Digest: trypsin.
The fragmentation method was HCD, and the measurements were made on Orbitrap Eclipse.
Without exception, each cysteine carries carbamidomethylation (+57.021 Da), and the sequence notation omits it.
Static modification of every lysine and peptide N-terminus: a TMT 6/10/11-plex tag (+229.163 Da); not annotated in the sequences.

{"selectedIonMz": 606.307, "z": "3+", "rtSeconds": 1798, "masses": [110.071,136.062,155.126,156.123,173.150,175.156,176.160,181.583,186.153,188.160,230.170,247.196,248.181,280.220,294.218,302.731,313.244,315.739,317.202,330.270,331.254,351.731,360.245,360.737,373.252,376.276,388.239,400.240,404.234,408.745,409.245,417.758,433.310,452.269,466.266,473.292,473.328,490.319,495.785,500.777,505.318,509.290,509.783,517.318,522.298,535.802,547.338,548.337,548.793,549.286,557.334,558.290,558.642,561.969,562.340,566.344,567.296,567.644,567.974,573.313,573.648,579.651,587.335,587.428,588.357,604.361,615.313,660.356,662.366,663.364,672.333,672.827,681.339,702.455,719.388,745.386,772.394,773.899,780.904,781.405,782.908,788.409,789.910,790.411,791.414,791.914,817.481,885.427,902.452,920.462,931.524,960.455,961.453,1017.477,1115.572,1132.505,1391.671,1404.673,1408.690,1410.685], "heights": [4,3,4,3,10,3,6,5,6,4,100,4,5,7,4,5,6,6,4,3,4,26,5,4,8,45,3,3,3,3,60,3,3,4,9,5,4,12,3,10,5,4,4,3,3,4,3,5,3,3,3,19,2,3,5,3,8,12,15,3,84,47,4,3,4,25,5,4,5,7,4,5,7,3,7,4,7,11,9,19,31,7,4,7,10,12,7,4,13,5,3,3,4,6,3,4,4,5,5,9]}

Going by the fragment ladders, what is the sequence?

For the precursor at m/z 606.307 in charge state 3+, the neutral mass is 1815.899 Da.

y ladder, starting at 19.018 for water plus a proton, read from the C-terminus:
y1 376.276: +357.258 = K(+229.16)
y2 490.319: +114.043 = N
y3 604.361: +114.042 = N
y4 719.388: +115.027 = D
From the last y ion to the whole peptide (MH+): 1097.52 = an unresolved gap

Beginning at a proton (1.007), read the b ions from the N-terminus:
b1 587.428: +586.421 = K(+229.16) with the terminal +229.16
b2 702.455: +115.027 = D
b3 817.481: +115.026 = D
b4 931.524: +114.043 = N

Across the two ladders, b 931.524 to the complement of y 719.388: 167.00 = S(+79.97)

The sequence assigned to this spectrum is KDDNS(ph)DNNK, and its computed mass is 1815.897 Da.

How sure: 99%
Fragment assignments: 230.170 whole tag, 294.218 b1^2, 351.731 b2^2, 376.276 y1, 400.240 b3-H2O^2, 409.245 b3^2, 466.266 b4^2, 473.292 y2-NH3, 490.319 y2, 500.777 b5-H3PO4^2, 558.290 b6-H3PO4^2, 573.648 p-H3PO4^3, 587.335 y3-NH3, 587.428 b1, 604.361 y3, 615.313 b7-H3PO4^2, 672.333 b8-H3PO4^2, 702.455 b2, 719.388 y4, 788.409 y5-H3PO4, 817.481 b3, 902.452 y6-H3PO4, 931.524 b4, 1017.477 y7-H3PO4, 1115.572 b6-H3PO4, 1132.505 y8-H3PO4